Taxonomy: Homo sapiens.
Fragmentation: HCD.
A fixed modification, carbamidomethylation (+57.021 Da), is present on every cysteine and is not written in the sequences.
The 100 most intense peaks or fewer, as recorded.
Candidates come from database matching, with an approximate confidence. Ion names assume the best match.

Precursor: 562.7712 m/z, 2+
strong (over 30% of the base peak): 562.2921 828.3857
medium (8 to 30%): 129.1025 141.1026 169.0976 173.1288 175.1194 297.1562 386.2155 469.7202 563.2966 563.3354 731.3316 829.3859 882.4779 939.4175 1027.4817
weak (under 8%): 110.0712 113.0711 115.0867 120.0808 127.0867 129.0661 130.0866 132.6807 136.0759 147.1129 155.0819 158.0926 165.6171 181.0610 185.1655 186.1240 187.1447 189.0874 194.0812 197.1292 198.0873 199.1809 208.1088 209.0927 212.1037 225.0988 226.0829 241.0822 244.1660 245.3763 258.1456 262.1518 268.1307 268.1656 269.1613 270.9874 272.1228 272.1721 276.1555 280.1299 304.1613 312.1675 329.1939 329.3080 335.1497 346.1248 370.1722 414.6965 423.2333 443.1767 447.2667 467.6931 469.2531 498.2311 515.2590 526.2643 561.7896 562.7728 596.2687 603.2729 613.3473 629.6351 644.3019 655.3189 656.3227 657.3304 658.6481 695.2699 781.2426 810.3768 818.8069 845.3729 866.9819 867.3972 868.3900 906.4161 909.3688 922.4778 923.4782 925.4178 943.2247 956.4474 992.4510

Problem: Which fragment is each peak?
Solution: 175.1194 -> y1 +R; 329.1939 -> y3 +PG; 386.2155 -> y4 +G; 515.2590 -> y5 +E; 644.3019 -> y6 +E; 731.3316 -> y7 +S; 828.3857 -> y8 +P; 414.6965 -> y8^2; 956.4474 -> y9 +Q; 1027.4817 -> y10 +A; 169.0976 -> b2 +PA; 297.1562 -> b3 +Q; 158.0926 -> y1-17; 312.1675 -> y3-17; 498.2311 -> y5-17; 810.3768 -> y8-18; 939.4175 -> y9-17; 469.7202 -> y9-18^2; 280.1299 -> b3-17; 141.1026 -> a2; 269.1613 -> a3; 562.7728 -> prec^2; 127.0867 -> int(GP-28); 155.0819 -> int(GP); 212.1037 -> int(GPG); 346.1248 -> int(SEE); 443.1767 -> int(PSEE); 829.3859 -> y8+i

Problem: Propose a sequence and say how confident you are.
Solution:
1) PAQPSEEGPGR (prob. 99%)

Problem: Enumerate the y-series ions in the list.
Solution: y1, y3, y4, y5, y6, y7, y8, y9 and y10.

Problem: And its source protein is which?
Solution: Eukaryotic translation initiation factor 4B (EIF4B, P23588), residues 514 to 524.

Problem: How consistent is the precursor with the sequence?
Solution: Since the calculated m/z is 562.7702, the error works out to +1.8 ppm.

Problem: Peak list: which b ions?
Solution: b2 and b3.